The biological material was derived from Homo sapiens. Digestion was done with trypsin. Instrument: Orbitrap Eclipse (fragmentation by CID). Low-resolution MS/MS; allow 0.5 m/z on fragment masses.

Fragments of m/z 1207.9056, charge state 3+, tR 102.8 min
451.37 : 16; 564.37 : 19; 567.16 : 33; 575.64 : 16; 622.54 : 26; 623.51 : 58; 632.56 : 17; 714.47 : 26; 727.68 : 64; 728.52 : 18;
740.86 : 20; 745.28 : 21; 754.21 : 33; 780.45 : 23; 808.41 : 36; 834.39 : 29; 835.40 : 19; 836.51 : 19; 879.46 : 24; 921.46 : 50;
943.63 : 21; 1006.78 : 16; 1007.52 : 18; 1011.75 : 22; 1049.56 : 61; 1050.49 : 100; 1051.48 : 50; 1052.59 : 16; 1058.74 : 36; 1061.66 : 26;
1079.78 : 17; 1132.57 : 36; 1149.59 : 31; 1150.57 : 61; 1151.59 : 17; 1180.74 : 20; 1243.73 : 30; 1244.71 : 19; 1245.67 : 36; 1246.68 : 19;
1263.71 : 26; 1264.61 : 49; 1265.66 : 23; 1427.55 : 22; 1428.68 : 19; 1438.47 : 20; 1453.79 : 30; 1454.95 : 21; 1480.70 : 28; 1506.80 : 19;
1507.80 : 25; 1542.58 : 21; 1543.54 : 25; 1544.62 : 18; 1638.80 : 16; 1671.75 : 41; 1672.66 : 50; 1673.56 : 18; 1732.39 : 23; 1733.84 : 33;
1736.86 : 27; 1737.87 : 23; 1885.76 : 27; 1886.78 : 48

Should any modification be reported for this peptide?
Yes, report a TMTpro tag on the N-terminus and carbamidomethylation on C23.

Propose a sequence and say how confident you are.
#1 (tmtpro)-TTEATLQTIQDMVTIEDYDVSEC(cam)FQHSR	near certain, 99%

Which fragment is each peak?
b9++ or y10++ (632.56); y11++ (714.47); a5 (780.45); b5 (808.41); y6 (834.39); y6 M+1 (835.40); b6 (921.46); y15++ (943.63); b7 (1049.56); y8 (1050.49); y8 M+1 (1051.48); y17++ (1058.74); b8-H2O (1132.57); y9 (1149.59); b8 (1150.57); b8 M+1 (1151.59); b9-H2O (1245.67); b9 (1263.71); y10 (1264.61); y10 M+1 (1265.66); y11 (1427.55); y11 M+1 (1428.68); b11 (1506.80); y12 (1542.58); y12 M+1 (1543.54); y13 (1671.75); b13 (1736.86); b13 M+1 (1737.87); y15 (1885.76)

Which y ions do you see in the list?
y6, y8, y9, y10, y11, y12, y13, y15 and y17.

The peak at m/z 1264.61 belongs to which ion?
The peak at m/z 1264.61 comes from y10, that is, the last 10 residues (DVSECFQHSR), charge 1+.

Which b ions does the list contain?
b5, b6, b7, b8, b9, b11 and b13.

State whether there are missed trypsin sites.
No site was missed.